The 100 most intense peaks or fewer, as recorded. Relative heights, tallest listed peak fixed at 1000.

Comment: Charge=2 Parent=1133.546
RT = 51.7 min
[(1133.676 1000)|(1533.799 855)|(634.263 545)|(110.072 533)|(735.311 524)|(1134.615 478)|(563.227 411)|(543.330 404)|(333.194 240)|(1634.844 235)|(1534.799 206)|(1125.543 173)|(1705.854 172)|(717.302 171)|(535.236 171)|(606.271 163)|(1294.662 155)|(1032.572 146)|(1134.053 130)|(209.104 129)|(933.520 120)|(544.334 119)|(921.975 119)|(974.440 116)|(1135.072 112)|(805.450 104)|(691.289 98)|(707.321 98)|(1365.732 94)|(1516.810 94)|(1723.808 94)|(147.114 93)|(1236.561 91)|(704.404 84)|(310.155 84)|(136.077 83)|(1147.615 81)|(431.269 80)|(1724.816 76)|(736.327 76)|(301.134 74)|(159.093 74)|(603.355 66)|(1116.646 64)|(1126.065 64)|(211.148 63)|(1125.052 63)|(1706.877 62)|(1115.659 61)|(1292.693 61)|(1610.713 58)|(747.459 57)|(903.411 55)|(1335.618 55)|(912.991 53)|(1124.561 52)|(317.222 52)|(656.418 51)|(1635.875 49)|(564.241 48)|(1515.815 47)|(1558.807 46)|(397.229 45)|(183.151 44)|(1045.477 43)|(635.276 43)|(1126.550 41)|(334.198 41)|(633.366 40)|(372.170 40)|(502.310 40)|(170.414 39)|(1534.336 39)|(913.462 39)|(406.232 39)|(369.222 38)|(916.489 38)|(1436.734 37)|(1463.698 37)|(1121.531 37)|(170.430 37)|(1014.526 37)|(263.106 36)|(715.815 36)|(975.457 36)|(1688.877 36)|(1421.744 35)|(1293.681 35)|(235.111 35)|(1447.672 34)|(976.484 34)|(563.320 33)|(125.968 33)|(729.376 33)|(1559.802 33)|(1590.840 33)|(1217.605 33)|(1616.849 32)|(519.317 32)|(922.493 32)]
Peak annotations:
y1 +K 147.11
y2 +W 333.19
y4 +PI 543.33
y5 +L 656.42
y7 +NY 933.52
y11 1292.69
y12 +E 1421.74
y13 +H 1558.81
b9 974.44
b10 +A 1045.48
b15 1610.71
y7-NH3 916.49
precursor-H2O 2+ 1124.56
imm H 110.07
imm Y 136.08
imm W 159.09
y2 isotope 334.20
y4 isotope 544.33
y13 isotope 1559.80
Candidate: ESVATGYHEASSNNYLPIWK
Estimated confidence: 90%
Alternatives: none
Intensity explained: 20%; Bond coverage: 9 of 19; Protein match: Uncharacterized ABC transporter ATP-binding protein YDR061W (YDR061W, Q12298); Organism: Saccharomyces cerevisiae; Neutral mass: 2265.077 Da; Order not fixed by the main ion series: E1-Y7, S11-N13, N14-Y15, P17-I18

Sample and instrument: The sample was prepared from Saccharomyces cerevisiae. The sample: material: mitochondria; genotype: fmp40 deletion; method: Orbitrap Exploris 480, DDA positive mode. Enzymatic digestion was performed using trypsin. The method of fragmentation was HCD.